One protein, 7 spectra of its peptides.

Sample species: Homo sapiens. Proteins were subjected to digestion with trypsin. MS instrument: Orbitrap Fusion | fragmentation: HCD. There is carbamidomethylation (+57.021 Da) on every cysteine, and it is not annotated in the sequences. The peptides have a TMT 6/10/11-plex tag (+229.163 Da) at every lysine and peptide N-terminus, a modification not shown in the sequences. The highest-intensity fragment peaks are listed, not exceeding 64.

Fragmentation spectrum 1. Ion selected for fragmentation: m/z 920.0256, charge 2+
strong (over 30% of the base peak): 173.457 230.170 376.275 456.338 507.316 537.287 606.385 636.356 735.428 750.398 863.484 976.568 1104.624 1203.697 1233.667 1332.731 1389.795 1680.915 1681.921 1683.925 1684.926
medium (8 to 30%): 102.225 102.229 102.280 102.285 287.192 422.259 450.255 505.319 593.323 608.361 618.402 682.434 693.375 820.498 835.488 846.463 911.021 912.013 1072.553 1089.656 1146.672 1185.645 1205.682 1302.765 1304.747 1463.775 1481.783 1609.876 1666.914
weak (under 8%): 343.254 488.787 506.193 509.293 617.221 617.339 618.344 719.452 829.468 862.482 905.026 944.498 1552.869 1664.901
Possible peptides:
* GYSVGGLLQEVMK (confidence 0.99)
Identified fragments: 863.484 [b7], 976.568 [b8], 376.275 [y1], 1203.697 [y9], 230.170 [tag ion], 507.316 [y2], 1233.667 [b10], 537.287 [b3], 636.356 [b4], 735.428 [y4], 1332.731 [b11], 1389.795 [y11], 606.385 [y3], 750.398 [b6], 1104.624 [b9], 911.021 [parent-H2O++], 450.255 [b2], 608.361 [a4], 693.375 [b5], 1463.775 [b12], 1146.672 [y8], 422.259 [a2], 1302.765 [y10], 835.488 [a7], 287.192 [b1], 1089.656 [y7], 1304.747 [a11], 846.463 [y5-NH3], 488.787 [y6++], 618.344 [b4-H2O], 1552.869 [y12], 509.293 [a3]

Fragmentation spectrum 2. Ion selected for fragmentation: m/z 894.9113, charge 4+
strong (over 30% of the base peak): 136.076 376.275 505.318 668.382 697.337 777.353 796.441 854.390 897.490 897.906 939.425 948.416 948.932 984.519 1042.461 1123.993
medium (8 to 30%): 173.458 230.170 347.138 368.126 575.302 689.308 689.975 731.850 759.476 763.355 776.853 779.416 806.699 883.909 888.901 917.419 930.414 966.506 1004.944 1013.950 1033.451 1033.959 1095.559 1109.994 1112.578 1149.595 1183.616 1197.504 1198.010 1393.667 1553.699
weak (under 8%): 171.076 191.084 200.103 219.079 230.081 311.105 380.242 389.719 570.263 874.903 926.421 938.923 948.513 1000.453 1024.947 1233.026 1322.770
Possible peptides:
* GKDTCEEDCPGSTMGYM(+15.99)AQSTQYEK (confidence 0.99)
Identified fragments: 668.382 [y3], 984.519 [y6], 777.353 [b9++], 1042.461 [b15++], 505.318 [y2], 939.425 [b13-H2O++], 697.337 [b8++], 897.490 [y5], 136.076 [Imm-Y], 854.390 [b11++], 796.441 [y4], 376.275 [y1], 897.906 [b12++], 1123.993 [b16++], 1013.950 [b14++], 1112.578 [y7], 1183.616 [y8], 1553.699 [b9], 888.901 [b12-H2O++], 1198.010 [b17++ 13C], 1393.667 [b8], 230.170 [tag ion], 779.416 [y4-NH3], 1095.559 [y7-NH3], 1004.944 [b14-H2O++], 759.476 [b3], 347.138 [M(+15.99)AQ internal], 966.506 [y6-H2O], 1033.959 [b15-H2O++ 13C], 575.302 [b6++], 1197.504 [b17++], 368.126 [GYM(+15.99) internal], 1149.595 [b6], 1033.451 [b15-H2O++], 1233.026 [b18++], 926.421 [y14-H2O++], 380.242 [b3++], 219.079 [M(+15.99)A internal], 311.105 [YM(+15.99) internal], 200.103 [AQ internal], 389.719 [y4-H2O++], 191.084 [M(+15.99)A-CO internal]

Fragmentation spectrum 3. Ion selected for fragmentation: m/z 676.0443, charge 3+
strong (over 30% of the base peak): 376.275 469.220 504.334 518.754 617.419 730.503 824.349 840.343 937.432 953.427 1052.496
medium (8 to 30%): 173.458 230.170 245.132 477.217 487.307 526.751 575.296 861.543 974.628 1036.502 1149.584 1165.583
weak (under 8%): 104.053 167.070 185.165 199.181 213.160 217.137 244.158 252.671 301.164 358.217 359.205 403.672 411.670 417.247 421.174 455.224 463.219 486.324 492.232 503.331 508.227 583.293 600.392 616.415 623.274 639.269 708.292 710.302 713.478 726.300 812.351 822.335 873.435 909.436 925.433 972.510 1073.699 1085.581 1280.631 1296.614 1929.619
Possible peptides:
* M(+15.99)DM(+15.99)SNIVLMLIQK (confidence 0.99)
Identified fragments: 504.334 [y2], 617.419 [y3], 840.343 [b5], 376.275 [y1], 953.427 [b6], 730.503 [y4], 1052.496 [b7], 861.543 [y5], 974.628 [y6], 487.307 [y2-NH3], 1165.583 [b8], 230.170 [tag ion], 245.132 [LM internal], 217.137 [LM-CO internal], 486.324 [y2-H2O], 104.053 [Imm-M], 213.160 [IV internal], 1296.614 [b9], 358.217 [LML internal], 639.269 [b3], 925.433 [a6], 708.292 [b4-H2O], 600.392 [y3-NH3], 1073.699 [y7], 822.335 [b5-H2O], 492.232 [b2], 252.671 [y2++], 713.478 [y4-NH3], 185.165 [IV-CO internal], 812.351 [a5], 244.158 [y2-NH3++], 726.300 [b4]

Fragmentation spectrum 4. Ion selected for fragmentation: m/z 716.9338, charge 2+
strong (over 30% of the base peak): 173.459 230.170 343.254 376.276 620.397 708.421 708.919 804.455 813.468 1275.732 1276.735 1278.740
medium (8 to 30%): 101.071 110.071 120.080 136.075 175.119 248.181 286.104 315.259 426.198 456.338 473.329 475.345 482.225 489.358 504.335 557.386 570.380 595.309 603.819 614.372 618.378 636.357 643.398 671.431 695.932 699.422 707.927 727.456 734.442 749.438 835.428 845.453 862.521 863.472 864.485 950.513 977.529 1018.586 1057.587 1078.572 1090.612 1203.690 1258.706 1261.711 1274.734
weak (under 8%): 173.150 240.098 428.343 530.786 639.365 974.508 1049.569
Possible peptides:
* LLNENPFK (confidence 0.99)
Identified fragments: 230.170 [tag ion], 376.276 [y1], 620.397 [y3], 343.254 [b1], 813.468 [b5], 708.919 [parent-NH3++ 13C], 708.421 [parent-NH3++], 1090.612 [y7], 699.422 [b4], 315.259 [a1], 734.442 [y4], 977.529 [y6], 456.338 [b2], 570.380 [b3], 1057.587 [b7], 120.080 [Imm-F], 707.927 [parent-H2O++], 671.431 [a4], 428.343 [a2]

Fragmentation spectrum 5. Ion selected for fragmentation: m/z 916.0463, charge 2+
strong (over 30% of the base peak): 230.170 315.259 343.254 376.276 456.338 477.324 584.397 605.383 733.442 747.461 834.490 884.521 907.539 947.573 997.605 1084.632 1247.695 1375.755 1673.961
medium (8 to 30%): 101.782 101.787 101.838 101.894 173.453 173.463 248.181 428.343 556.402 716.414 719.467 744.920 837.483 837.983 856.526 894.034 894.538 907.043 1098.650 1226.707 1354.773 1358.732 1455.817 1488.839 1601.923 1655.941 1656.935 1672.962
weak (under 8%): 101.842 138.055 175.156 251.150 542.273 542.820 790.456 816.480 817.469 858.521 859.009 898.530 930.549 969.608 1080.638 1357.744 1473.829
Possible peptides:
* LIQYHLTQQTK (confidence 0.99)
Identified fragments: 584.397 [b3], 834.490 [y5], 230.170 [tag ion], 343.254 [b1], 1084.632 [y7], 947.573 [y6], 884.521 [b5], 456.338 [b2], 747.461 [b4], 907.539 [parent-NH3++], 1247.695 [y8], 997.605 [b6], 376.276 [y1], 733.442 [y4], 1375.755 [y9], 477.324 [y2], 605.383 [y3], 315.259 [a1], 1488.839 [y10], 907.043 [parent-H2O++], 719.467 [a4], 856.526 [a5], 1098.650 [b7], 1226.707 [b8], 1354.773 [b9], 1358.732 [y9-NH3], 744.920 [y10++], 428.343 [a2], 556.402 [a3], 1455.817 [b10], 716.414 [y4-NH3], 969.608 [a6], 1357.744 [y9-H2O], 930.549 [y6-NH3], 542.820 [y7++], 817.469 [y5-NH3], 816.480 [y5-H2O], 1080.638 [b7-H2O], 251.150 [HL internal], 542.273 [IQYH internal]

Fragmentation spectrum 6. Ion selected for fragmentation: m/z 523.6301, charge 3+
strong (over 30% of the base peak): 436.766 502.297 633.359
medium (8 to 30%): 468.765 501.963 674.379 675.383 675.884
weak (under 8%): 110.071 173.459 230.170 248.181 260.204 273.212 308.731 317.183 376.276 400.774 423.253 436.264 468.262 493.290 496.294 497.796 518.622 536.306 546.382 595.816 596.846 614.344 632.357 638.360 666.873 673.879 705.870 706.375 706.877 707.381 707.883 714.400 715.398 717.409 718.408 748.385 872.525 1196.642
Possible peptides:
* M(+15.99)KSDPCK (confidence 0.99)
Identified fragments: 502.297 [parent-CH4SO+++], 633.359 [y3], 468.765 [b4++], 230.170 [tag ion], 376.276 [y1], 872.525 [b4-CH4SO], 596.846 [y6++], 536.306 [y2], 317.183 [y3++], 748.385 [y4]

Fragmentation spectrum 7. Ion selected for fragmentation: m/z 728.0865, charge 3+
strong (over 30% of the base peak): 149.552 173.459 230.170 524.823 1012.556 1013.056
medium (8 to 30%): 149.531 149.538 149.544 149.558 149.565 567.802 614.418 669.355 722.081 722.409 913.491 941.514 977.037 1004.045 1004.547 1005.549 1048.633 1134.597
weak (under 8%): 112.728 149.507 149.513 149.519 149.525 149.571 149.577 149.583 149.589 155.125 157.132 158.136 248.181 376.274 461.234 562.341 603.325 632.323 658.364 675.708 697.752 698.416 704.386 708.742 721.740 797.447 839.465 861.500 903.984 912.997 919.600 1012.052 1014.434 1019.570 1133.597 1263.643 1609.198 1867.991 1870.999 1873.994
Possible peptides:
* ACSNKDEKGEK (confidence 0.90)
Identified fragments: 524.823 [y5++], 230.170 [tag ion], 722.409 [parent-NH3+++], 1134.597 [b6], 567.802 [b6++], 1048.633 [y5], 941.514 [y10++], 722.081 [parent-H2O+++], 903.984 [b10++], 376.274 [y1], 461.234 [b2], 632.323 [b7++], 919.600 [y4], 861.500 [y9++], 562.341 [y3], 1019.570 [b5], 839.465 [b9++], 1263.643 [b7]

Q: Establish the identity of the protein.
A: A-kinase anchor protein 4 (AKAP4, Q5JQC9).

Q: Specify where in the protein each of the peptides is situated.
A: MKSDPCK (482-488), ACSNKDEKGEK (522-532), LIQYHLTQQTK (551-561), GKDTCEEDCPGSTMGYMAQSTQYEK (562-586), MDMSNIVLMLIQK (624-636), LLNENPFK (637-644), GYSVGGLLQEVMK (815-827).

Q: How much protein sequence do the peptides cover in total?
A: They cover 88 of 854 residues (10%).